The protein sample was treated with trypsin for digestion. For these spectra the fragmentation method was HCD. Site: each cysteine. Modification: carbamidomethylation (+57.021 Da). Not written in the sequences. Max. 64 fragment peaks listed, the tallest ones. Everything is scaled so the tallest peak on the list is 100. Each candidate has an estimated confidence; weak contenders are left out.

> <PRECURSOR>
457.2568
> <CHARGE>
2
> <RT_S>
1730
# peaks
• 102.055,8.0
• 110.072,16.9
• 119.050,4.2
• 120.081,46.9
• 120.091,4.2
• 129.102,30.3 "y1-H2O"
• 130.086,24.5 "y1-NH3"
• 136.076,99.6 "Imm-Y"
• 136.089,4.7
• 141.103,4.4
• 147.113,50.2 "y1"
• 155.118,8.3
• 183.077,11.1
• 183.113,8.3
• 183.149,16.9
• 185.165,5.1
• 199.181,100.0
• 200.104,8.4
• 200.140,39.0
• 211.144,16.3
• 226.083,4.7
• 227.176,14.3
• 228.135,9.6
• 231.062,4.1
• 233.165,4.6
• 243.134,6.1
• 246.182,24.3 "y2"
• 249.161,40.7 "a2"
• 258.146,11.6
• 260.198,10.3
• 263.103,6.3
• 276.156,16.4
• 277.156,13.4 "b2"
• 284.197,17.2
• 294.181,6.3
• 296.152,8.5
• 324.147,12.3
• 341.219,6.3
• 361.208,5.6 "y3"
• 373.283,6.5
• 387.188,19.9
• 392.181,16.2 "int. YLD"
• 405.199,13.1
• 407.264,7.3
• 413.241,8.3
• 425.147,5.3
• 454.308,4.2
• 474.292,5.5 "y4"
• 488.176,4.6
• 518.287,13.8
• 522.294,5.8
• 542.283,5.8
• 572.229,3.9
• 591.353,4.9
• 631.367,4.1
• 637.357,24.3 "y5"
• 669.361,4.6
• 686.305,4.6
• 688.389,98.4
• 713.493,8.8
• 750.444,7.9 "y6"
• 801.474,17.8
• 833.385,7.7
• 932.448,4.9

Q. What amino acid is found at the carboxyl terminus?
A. Lysine, i.e. K.

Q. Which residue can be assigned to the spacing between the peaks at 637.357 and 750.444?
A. The distance between the peaks is 113.087, which fits the residue mass of leucine or isoleucine (L/I), 113.084.

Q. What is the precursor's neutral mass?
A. 912.499 Da [(m/z − 1.00728) × 2].

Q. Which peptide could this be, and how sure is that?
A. YIYLDVK
Reliability: 0.99